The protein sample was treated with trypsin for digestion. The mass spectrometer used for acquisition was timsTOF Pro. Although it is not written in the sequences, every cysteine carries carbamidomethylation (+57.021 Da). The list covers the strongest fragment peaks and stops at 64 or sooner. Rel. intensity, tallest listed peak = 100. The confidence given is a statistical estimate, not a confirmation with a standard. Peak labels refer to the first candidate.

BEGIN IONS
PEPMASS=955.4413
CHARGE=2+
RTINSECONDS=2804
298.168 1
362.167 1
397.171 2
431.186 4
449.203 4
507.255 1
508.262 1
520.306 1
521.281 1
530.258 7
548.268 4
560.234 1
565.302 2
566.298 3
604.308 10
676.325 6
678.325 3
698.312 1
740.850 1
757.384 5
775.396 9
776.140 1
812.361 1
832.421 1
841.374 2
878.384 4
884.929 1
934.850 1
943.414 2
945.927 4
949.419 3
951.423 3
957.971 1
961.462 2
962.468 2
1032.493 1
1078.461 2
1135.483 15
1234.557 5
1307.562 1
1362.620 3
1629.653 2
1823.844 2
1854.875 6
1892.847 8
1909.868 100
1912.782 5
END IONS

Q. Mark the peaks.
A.
| m/z | ion |
|---|---|
| 507.255 | y4 |
| 604.308 | y5 +P |
| 878.384 | y7 +CN |
| 949.419 | y8 +A |
| 1078.461 | y9 +E |
| 1135.483 | y10 +G |
| 1234.557 | y11 +V |
| 1362.620 | y12 +Q |
| 449.203 | b4 |
| 548.268 | b5 +V |
| 676.325 | b6 +Q |
| 775.396 | b7 +V |
| 832.421 | b8 +G |
| 961.462 | b9 +E |
| 1032.493 | b10 +A |
| 431.186 | b4-H2O |
| 530.258 | b5-H2O |
| 757.384 | b7-H2O |
| 1909.868 | prec |
| 362.167 | int. PYT |
| 962.468 | b9 13C |

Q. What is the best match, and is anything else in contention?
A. SPYTVQVGEACNPSLCK (99%)

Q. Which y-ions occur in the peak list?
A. y4, y5, y7, y8, y9, y10, y11 and y12.

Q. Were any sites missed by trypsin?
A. It has none.

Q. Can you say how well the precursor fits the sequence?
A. Taking 955.4428 as the calculated m/z, the error equals -1.5 ppm.